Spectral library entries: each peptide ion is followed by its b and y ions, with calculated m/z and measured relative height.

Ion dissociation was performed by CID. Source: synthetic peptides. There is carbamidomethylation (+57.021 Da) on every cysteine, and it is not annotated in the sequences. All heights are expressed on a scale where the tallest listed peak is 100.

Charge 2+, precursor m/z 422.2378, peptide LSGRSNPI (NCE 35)
132.102 1 y1
201.123 5 b2
229.155 87 y2
251.143 1 b5 2+
258.145 1 b3
308.164 2 b6 2+
322.180 1 y6 2+
343.198 30 y3
356.690 40 b7 2+
365.696 10 y7 2+
430.230 1 y4
501.278 3 b5
586.331 1 y5
615.321 100 b6
643.352 20 y6
712.374 4 b7
730.384 15 y7

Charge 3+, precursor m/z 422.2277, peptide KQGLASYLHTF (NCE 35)
129.084 5 b2 2+
166.086 80 y1
214.137 1 b4 2+
249.655 11 b5 2+
257.161 8 b2
259.142 7 y4 2+
267.134 9 y2
293.171 15 b6 2+
314.182 2 b3
340.674 37 y5 2+
374.703 57 b7 2+
384.190 59 y6 2+
404.193 36 y3
427.266 9 b4
431.245 5 b8 2+
476.250 3 y8 2+
498.303 40 b5
504.761 2 y9 2+
517.277 100 y4
550.298 20 b10 2+
585.336 24 b6
680.340 32 y5
748.399 4 b7
767.372 12 y6
838.409 1 y7

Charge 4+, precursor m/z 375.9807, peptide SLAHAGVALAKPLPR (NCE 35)
175.119 1 y1
193.132 1 y3 2+
201.123 4 b2
204.139 1 y5 3+
205.113 1 b4 2+
240.632 1 b5 2+
241.658 1 y4 2+
265.513 1 y7 3+
269.143 1 b6 2+
272.160 1 b3
272.172 1 y2
289.192 1 y8 3+
305.705 1 y5 2+
318.677 1 b7 2+
322.215 1 y9 3+
340.538 1 b11 3+
341.222 1 y10 3+
341.224 1 y6 2+
354.195 1 b8 2+
364.901 1 y11 3+
385.256 1 y3
397.766 2 y7 2+
409.219 1 b4
410.584 2 b13 3+
410.587 2 y12 3+
410.737 2 b9 2+
433.285 4 y8 2+
434.266 100 y13 3+
442.935 1 b14 3+
446.256 1 b10 2+
471.961 8 y14 3+
480.257 1 b5
482.309 3 y4
510.303 1 b11 2+
511.329 1 y10 2+
537.278 1 b6
546.848 4 y11 2+
558.830 1 b12 2+
610.404 1 y5
615.372 1 b13 2+
615.378 1 y12 2+
636.346 1 b7
663.898 1 b14 2+
681.441 1 y6
707.383 1 b8
707.438 1 y14 2+
794.525 1 y7
820.468 1 b9
891.505 1 b10

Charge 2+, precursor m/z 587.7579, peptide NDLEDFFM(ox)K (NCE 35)
230.077 24 b2
294.148 8 y2
343.161 52 b3
352.160 1 y5 2+
416.681 1 y6 2+
441.217 16 y3
472.204 26 b4
473.223 11 y7 2+
530.736 6 y8 2+
588.285 1 y4
703.312 65 y5
734.299 7 b6
832.355 100 y6
881.368 4 b7
945.439 63 y7
1028.403 9 b8
1060.466 2 y8

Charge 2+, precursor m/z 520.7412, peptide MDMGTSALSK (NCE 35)
234.145 9 y2
247.075 44 b2
253.153 1 y5 2+
332.187 1 y7 2+
347.229 11 y3
378.115 12 b3
397.707 9 y8 2+
418.266 14 y4
435.137 6 b4
455.221 4 y9 2+
505.298 22 y5
536.184 6 b5
606.346 18 y6
623.216 4 b6
663.367 55 y7
694.253 7 b7
794.408 100 y8
807.338 10 b8
894.370 7 b9
909.435 45 y9

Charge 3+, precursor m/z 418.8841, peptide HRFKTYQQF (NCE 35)
166.086 33 y1
221.121 1 b3 2+
285.169 1 b4 2+
294.145 8 y2
294.167 8 b2
335.693 4 b5 2+
407.708 80 y6 2+
417.224 1 b6 2+
422.203 1 y3
441.236 1 b3
481.243 64 y7 2+
481.254 64 b7 2+
545.283 100 b8 2+
559.293 2 y8 2+
569.331 1 b4
585.267 1 y4
670.378 2 b5
833.442 1 b6
961.478 1 y7
961.500 1 b7